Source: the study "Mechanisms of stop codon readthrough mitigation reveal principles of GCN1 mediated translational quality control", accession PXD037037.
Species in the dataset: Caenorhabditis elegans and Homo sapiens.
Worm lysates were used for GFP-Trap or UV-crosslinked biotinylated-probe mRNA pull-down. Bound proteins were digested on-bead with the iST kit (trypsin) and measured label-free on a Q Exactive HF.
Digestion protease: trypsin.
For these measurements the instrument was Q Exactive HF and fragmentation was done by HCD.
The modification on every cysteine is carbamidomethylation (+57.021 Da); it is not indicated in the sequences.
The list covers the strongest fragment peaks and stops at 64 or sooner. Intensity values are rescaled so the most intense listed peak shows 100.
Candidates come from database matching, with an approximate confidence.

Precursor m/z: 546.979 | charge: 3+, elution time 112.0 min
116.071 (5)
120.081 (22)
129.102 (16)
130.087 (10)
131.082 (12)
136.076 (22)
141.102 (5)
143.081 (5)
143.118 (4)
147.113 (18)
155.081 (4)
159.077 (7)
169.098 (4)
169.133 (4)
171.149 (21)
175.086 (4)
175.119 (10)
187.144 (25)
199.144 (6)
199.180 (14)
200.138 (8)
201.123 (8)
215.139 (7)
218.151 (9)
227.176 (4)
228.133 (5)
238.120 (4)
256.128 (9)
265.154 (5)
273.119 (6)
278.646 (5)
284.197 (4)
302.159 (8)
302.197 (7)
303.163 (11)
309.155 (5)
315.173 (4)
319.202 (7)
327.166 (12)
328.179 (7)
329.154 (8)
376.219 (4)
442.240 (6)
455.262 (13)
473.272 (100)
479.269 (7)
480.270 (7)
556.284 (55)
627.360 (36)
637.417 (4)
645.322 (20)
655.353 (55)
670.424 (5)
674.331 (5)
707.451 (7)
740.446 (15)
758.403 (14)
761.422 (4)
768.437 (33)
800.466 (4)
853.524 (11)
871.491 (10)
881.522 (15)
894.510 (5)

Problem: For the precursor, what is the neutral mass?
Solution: 1637.915 Da. Working: subtract the proton mass 1.00728 from the m/z, then multiply by 3.

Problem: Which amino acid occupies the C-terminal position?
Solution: Lysine (K).

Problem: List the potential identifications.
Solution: RGDINVLLLGDPGTAK (0.99)

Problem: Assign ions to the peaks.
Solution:
- 129.102: y1-H2O
- 130.087: y1-NH3
- 131.082: internal GT-CO
- 147.113: y1
- 155.081: internal PG
- 159.077: internal GT
- 199.180: internal LL-CO
- 200.138: y2-H2O
- 201.123: y2-NH3
- 218.151: y2
- 227.176: internal LL
- 228.133: y5-H2O²⁺
- 238.120: internal PGT-H2O
- 256.128: internal PGT
- 278.646: b5²⁺
- 284.197: internal LLG
- 319.202: y3
- 327.166: internal PGTA
- 328.179: b6²⁺
- 329.154: b3
- 376.219: y4
- 442.240: b4
- 455.262: y5-H2O
- 473.272: y5
- 556.284: b5
- 627.360: a6
- 645.322: y7
- 655.353: b6
- 740.446: a7
- 758.403: y8
- 768.437: b7
- 853.524: a8
- 871.491: y9
- 881.522: b8

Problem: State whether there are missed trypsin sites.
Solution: The missed-cleavage count is 1, with no cut after R1.